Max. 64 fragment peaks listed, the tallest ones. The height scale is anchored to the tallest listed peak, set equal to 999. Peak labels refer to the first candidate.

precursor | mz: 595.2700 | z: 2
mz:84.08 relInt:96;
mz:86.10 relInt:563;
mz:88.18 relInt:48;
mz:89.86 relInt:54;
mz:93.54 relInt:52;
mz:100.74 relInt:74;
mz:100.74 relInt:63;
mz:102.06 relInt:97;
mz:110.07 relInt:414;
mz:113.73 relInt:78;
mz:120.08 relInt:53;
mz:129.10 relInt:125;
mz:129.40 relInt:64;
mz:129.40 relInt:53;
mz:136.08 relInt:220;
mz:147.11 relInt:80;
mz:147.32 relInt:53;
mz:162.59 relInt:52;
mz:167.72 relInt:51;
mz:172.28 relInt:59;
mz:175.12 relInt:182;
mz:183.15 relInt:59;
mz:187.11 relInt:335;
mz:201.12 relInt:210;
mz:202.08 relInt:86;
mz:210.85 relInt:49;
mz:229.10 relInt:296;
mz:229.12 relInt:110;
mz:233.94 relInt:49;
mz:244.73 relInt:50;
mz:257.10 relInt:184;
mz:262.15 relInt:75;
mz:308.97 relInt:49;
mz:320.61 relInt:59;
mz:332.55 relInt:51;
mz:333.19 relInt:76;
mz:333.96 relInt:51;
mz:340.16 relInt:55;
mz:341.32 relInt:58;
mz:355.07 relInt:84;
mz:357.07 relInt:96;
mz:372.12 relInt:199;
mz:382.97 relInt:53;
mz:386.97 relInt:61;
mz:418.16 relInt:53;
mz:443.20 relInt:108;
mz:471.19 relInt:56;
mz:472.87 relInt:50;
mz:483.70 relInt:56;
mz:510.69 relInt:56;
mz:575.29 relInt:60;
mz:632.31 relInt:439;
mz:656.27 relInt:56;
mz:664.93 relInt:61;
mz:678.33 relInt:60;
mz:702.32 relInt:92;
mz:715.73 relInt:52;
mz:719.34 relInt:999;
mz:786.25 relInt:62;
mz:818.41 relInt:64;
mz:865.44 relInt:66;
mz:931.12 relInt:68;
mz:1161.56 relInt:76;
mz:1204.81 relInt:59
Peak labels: 175.12 is y1; 262.15 is y2; 333.19 is y3; 575.29 is y5; 632.31 is y6; 719.34 is y7; 818.41 is y8; 257.10 is b2; 372.12 is b3; 471.19 is b4; 702.32 is y7-NH3; 229.10 is a2; 443.20 is a4; 187.11 is int. VS; 201.12 is int. LD-CO; 229.12 is int. LD; 86.10 is imm L/I
Proposed sequence: C(pyrocam)LDVSGNQASR, probability 75%; alternatively something unlisted, probability 25%
Precursor neutral mass: 1188.525 Da

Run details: The protease used was trypsin. MS instrument: Q Exactive.